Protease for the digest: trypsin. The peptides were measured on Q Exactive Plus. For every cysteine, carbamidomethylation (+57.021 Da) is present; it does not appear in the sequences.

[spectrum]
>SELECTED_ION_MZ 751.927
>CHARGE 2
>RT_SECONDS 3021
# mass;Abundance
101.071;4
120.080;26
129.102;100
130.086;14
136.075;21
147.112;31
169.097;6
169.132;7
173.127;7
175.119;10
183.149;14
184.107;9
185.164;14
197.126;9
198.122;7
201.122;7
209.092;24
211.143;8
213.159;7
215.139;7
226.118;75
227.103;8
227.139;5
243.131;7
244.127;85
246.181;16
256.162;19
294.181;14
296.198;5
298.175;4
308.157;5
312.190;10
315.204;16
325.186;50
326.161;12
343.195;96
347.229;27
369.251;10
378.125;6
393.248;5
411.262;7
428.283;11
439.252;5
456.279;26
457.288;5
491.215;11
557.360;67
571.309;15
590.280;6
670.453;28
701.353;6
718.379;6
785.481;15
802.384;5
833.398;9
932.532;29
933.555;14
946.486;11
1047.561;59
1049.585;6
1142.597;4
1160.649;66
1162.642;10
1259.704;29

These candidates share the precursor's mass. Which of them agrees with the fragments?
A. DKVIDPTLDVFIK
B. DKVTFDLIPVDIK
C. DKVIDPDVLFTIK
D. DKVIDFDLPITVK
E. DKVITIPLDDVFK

The peptide is DKVIDFDLPITVK (D).

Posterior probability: 99%
Ions assigned:
ion	m/z
y1-H2O	129.102
b3	343.195
b2	244.127
b2-H2O	226.118
y5	557.360
y10	1160.649
y9	1047.561
b3-H2O	325.186
y1	147.112
y11	1259.704
y8	932.532
y6	670.453
y3	347.229
b4	456.279
Imm-F	120.080
a3	315.204
y2	246.181
y7	785.481
b5	571.309
y1-NH3	130.086
internal PIT-H2O	294.181
internal VI-CO	185.164
internal LP-CO	183.149
b8	946.486
a4	428.283
internal PIT	312.190
internal IT-H2O	197.126
b7	833.398
b2-NH3	227.103
internal LP	211.143
internal TV-CO	173.127
internal TV	201.122
internal IT	215.139
internal VI	213.159
internal DFD	378.125
b6-NH3	701.353
b6	718.379
y7++	393.248
b4-NH3	439.252